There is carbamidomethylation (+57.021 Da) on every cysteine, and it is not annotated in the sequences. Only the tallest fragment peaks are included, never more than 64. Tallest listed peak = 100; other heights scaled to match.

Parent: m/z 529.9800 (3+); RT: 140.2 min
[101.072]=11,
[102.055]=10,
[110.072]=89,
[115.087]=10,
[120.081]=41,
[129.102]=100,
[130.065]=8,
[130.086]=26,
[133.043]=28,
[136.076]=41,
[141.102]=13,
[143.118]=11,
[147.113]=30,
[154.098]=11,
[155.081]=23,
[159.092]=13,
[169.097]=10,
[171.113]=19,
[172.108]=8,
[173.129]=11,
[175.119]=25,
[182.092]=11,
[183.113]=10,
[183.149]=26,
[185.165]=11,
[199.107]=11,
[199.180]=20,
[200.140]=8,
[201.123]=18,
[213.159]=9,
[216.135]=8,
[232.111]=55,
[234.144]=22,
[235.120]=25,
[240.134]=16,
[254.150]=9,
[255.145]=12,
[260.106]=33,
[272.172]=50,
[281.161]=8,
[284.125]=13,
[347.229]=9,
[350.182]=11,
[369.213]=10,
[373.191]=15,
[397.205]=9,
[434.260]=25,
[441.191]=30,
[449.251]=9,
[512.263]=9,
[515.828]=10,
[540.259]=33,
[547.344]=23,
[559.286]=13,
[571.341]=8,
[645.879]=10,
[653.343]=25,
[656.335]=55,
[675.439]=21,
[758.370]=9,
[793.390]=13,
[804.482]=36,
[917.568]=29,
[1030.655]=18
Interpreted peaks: 101.072 = a1+ | 102.055 = immonium E | 129.102 = y1-H2O+ | 130.086 = y1-NH3+ | 133.043 = immonium C(cam) | 147.113 = y1+ | 172.108 = a2+ | 182.092 = b2-H2O+ | 216.135 = y2-H2O+ | 234.144 = y2+ | 281.161 = b3-H2O+ | 347.229 = y3+ | 373.191 = int(CVL) | 434.260 = y4+ | 441.191 = b4-H2O+ | 515.828 = y9++ | 540.259 = b5-H2O+ | 547.344 = y5+ | 653.343 = b6-H2O+ | 675.439 = y6+ | 804.482 = y7+ | 917.568 = y8+ | 1030.655 = y9+
Ranking:
1. QAVCVLIEKLSLSK - fairly confident
Molecular formula: C70H126N18O21S | Explained intensity: 40% | Protein's organism: Homo sapiens

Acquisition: Organism: Homo sapiens. Experimental condition: material: primary fibroblasts; treatment: untreated control; extract: cytoplasmic fraction; method: LC-MS/MS data-dependent, Q Exactive, label-free. For digestion, trypsin was used. Acquired with HCD fragmentation.